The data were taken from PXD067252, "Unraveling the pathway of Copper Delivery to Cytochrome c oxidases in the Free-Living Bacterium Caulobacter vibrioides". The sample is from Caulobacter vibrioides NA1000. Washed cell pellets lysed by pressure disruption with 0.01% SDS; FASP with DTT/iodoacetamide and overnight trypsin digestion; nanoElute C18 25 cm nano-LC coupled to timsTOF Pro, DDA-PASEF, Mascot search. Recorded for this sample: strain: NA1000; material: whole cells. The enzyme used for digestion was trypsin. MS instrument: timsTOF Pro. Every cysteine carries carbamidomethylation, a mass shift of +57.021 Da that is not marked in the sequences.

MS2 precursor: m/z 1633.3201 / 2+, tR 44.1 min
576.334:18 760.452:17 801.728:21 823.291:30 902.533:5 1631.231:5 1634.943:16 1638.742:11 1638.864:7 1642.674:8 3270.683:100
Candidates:
1. APDAATTLTLDAYATQTQTGGLSDAAALTNTLK [low]
Observed mass: 3264.626 Da
Assignments: {"y5": 576.334, "y7": 760.452, "y9": 902.533}